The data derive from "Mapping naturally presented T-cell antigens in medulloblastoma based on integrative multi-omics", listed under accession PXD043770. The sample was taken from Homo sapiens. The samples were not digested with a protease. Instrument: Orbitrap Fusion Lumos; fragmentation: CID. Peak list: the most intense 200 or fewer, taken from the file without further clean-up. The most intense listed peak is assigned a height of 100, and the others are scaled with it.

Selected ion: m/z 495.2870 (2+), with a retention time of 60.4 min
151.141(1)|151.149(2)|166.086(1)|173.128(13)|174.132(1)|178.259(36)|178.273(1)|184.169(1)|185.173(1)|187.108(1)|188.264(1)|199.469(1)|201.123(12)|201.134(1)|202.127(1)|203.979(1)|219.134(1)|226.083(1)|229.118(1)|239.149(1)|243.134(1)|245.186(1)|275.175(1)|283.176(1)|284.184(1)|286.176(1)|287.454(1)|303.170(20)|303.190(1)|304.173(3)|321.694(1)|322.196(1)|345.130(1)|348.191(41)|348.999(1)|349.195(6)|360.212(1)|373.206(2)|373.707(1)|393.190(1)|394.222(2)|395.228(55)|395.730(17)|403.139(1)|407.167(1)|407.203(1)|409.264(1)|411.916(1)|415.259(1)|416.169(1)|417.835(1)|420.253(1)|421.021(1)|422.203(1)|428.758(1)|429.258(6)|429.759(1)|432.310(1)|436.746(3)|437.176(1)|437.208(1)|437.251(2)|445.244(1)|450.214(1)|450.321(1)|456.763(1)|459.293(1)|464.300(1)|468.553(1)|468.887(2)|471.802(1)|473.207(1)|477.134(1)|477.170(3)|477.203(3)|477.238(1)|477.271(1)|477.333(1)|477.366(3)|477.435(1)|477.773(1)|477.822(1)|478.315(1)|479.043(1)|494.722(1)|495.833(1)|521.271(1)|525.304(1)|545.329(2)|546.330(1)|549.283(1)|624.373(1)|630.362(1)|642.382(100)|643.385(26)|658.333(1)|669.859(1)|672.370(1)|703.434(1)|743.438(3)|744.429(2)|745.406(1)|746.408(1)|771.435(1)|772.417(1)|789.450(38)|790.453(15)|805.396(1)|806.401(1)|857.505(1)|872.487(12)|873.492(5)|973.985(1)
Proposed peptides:
1) SLFPGKLEV, high
Modified residues: none
Molecular formula: C47H76N10O13
Monoisotopic mass: 988.5593 Da
Precursor error: +0.1 ppm
Bonds covered: 6 of 8
Protein match: Protein flightless-1 homolog (FLII, Q13045)
Species: Homo sapiens
Precursor neutral mass: 988.559 Da
Stretches of unproven order: S1-L2, G5-K6
Peaks accounted for: 642.382: y6, 395.228: y7²⁺, 348.191: b3, 789.450: y7, 643.385: y6 iso1, 395.730: y7²⁺ iso1, 790.453: y7 iso1, 173.128: a2, 201.123: b2, 872.487: b8, 349.195: b3 iso1, 873.492: b8 iso1, 436.746: b8²⁺, 743.438: b7, 545.329: y5, 437.251: b8²⁺ iso1, 624.373: y6-H2O, 772.417: y7-NH3, 445.244: b4, 321.694: y6²⁺, 229.118: y2-H2O, 283.176: internal-PGK, 202.127: b2 iso1, 525.304: internal-PGKLE, 243.134: internal-LE, 322.196: y6²⁺ iso1, 771.435: y7-H2O, 630.362: b6, 174.132: a2 iso1, 360.212: y3, 546.330: y5 iso1